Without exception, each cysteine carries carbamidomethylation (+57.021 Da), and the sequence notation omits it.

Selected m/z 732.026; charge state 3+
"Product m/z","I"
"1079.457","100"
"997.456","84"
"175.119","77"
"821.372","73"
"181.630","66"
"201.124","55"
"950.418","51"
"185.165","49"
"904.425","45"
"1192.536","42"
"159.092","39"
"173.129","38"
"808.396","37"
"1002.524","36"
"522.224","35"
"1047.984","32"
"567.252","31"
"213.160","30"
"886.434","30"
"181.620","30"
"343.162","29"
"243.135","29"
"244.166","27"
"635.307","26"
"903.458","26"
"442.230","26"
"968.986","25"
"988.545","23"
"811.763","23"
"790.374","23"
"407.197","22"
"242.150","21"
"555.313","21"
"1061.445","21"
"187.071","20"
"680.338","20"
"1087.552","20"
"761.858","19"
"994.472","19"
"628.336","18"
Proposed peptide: VINDIFSNVLEEGELDMEK (confidence 99%)
Mods: none
Elemental formula: C95H152N22O35S
Monoisotopic mass: 2193.0511 Da
Backbone bonds with an ion: 11 of 18
Precursor neutral mass: 2193.056 Da
What each peak is: y9 at 1079.457, y7 at 821.372, y8 at 950.418, a2 at 185.165, y10 at 1192.536, b9 at 1002.524, y4 at 522.224, b2 at 213.160, b8-NH3 at 886.434, internal-IND at 343.162, internal-LE at 243.135, y5 at 635.307, b8 at 903.458, b4 at 442.230, y3 at 407.197, b5 at 555.313, y9-H2O at 1061.445, internal-EG at 187.071

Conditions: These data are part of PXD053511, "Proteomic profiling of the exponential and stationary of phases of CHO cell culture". Taxon: Cricetulus griseus. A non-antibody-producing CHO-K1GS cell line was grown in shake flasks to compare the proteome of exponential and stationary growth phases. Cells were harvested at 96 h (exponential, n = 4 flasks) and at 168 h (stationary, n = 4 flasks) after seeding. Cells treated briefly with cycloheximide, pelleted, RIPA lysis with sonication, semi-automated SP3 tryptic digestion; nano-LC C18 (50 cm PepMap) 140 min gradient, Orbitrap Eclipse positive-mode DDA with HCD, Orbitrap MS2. Conditions of this sample: strain: CHO-K1GS (non-antibody producing); material: cell pellet; medium: CD FortiCHO with 4 mM L-glutamine; treatment: cycloheximide before harvest; dose: 100 µg/ml for 5 min; time: 96 h (exponential phase). Digestion: trypsin. Precursors were fragmented using HCD; instrument: Orbitrap Eclipse.